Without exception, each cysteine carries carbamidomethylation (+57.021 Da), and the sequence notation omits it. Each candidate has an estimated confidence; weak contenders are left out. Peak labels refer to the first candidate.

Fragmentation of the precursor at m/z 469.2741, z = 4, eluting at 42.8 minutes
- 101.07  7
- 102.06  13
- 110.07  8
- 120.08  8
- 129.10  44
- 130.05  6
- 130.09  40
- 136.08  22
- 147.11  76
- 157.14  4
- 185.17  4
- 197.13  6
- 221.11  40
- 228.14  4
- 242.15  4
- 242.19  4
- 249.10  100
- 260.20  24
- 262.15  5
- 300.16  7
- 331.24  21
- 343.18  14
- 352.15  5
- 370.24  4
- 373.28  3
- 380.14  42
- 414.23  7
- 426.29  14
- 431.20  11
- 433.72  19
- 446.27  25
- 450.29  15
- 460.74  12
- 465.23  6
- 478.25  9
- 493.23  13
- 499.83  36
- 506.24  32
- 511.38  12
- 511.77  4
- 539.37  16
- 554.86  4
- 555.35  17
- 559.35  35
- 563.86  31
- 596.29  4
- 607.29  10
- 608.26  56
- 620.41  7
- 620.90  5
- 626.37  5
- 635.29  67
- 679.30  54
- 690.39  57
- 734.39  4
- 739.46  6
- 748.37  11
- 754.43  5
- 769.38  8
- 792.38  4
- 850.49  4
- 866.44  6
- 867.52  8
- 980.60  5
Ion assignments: {"y1 +K": 147.11, "y2 +L": 260.20, "y3 +I": 373.28, "y8++": 450.29, "y9++ +V": 499.83, "y10++ +Q": 563.86, "b3 +REG": 343.18, "b4 +Y": 506.24, "b5 +E": 635.29, "b6 +L": 748.37, "y1-H2O": 129.10, "y1-NH3": 130.09, "y2-H2O": 242.19, "y10-H2O++": 554.86, "y10-NH3++": 555.35, "y15-H2O++": 850.49, "a5": 607.29, "imm(Q)": 101.07, "imm(E)": 102.06, "imm(Y)": 136.08}
First choice: REGYELQVSRPSVILK - 0.99
PTMs: none; Theoretical neutral mass: 1873.0421 Da; Error: +13.4 ppm; Bonds covered: 9 of 15; Precursor neutral mass: 1873.067 Da

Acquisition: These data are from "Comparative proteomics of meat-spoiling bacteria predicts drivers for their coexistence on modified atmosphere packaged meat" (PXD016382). Recorded for this sample: material: bacterial cells; medium: meat simulation medium; time: exponential growth phase. Proteins were proteolysed with trypsin. Spectra were recorded on Q Exactive HF-X using HCD fragmentation.